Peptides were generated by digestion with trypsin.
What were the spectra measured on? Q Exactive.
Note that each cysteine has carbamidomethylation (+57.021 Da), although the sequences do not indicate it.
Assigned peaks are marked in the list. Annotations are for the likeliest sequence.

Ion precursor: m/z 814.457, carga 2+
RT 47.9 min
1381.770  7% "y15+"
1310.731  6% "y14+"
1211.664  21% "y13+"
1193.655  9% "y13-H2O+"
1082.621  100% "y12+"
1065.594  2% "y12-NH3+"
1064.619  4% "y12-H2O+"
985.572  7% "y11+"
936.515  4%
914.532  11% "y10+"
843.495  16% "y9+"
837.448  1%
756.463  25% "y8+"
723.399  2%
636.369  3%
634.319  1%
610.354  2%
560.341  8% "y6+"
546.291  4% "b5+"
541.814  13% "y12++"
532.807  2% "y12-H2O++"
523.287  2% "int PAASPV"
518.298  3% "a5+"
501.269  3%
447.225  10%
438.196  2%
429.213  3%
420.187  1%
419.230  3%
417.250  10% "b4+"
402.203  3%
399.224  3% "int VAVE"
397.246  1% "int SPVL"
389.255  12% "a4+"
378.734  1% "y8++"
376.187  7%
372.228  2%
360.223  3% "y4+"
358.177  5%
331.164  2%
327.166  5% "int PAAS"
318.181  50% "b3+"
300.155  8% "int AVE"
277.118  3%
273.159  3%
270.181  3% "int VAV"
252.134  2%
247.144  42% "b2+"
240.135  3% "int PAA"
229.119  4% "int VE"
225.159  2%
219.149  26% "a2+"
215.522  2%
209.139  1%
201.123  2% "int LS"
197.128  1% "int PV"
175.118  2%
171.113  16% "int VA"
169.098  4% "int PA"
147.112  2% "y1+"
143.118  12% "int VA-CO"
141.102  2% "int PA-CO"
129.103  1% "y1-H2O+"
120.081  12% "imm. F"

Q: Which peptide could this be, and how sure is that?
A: FVAVEPAASPVLSGGVK
Certainty: 0.99

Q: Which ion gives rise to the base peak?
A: The peak at m/z 1082.621 belongs to y12+, i.e. the last 12 residues (PAASPVLSGGVK), charge 1+.

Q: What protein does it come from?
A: Cysteine synthase (cysK, Q0RKG4), residues 199 to 215.

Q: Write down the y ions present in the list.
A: y1, y4, y6, y8, y9, y10, y11, y12, y13, y14 and y15.

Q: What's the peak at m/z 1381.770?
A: The ion y15+ gives the peak at m/z 1381.770; it corresponds to the last 15 residues (AVEPAASPVLSGGVK), charge 1+.